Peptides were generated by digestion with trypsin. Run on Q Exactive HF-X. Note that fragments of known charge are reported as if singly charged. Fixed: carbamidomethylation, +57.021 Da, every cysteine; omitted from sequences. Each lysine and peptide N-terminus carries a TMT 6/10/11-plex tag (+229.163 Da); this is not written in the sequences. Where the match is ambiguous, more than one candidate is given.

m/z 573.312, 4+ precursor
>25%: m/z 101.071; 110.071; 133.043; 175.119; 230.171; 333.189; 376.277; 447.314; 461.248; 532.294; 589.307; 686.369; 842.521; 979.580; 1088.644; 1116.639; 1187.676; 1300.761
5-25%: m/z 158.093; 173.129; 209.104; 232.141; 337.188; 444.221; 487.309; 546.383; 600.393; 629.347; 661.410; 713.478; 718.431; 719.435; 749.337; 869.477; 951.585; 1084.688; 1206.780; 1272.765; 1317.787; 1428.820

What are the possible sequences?
1. VASLLEHHALQLCQQTGR: 99%

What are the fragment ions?
101.07 imm Q; 110.07 imm H; 133.04 imm C(cam); 158.09 y1-NH3; 175.12 y1; 209.10 internal HA; 230.17 whole tag; 232.14 y2; 333.19 y3; 444.22 y4-NH3; 461.25 y4; 487.31 b3; 589.31 y5; 600.39 b4; 713.48 b5; 749.34 y6; 842.52 b6; 951.59 a7; 979.58 b7; 1088.64 a8; 1116.64 b8; 1187.68 b9; 1272.77 a10; 1300.76 b10; 1428.82 b11

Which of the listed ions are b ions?
b3, b4, b5, b6, b7, b8, b9, b10 and b11.

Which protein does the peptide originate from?
Coiled-coil domain-containing protein 22 (CCDC22, O60826), residues 203 to 220.

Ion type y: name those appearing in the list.
y1, y2, y3, y4, y5 and y6.

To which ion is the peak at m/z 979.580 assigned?
The peak at m/z 979.580 is b7: the first 7 residues (VASLLEH), charge 1+.